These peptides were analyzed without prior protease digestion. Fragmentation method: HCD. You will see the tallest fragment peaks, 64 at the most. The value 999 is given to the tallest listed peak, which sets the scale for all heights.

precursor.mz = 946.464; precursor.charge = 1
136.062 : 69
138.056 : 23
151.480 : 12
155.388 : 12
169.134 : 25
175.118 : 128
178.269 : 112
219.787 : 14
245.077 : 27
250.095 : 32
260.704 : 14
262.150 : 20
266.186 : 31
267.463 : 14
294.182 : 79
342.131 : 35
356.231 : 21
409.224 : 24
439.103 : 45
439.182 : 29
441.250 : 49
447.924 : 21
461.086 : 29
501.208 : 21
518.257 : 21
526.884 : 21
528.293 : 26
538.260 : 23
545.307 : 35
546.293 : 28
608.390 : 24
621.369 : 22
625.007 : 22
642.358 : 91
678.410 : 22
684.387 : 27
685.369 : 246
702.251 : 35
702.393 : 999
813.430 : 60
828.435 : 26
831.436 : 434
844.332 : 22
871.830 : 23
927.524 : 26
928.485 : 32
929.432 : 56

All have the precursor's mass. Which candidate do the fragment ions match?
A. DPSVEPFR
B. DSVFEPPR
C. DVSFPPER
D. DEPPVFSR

D: DEPPVFSR. Match counts for b and y ions: 2 for A, 2 for B, 2 for C and 9 for D.

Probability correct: 99%
Annotated peaks:
175.118 → y(1)
262.150 → y(2)
409.224 → y(3)
702.393 → y(6)
831.436 → y(7)
245.077 → b(2)
342.131 → b(3)
439.182 → b(4)
538.260 → b(5)
684.387 → y(6)-H2O
685.369 → y(6)-NH3
813.430 → y(7)-H2O
929.432 → parent-NH3
294.182 → int(PPV)
441.250 → int(PPVF)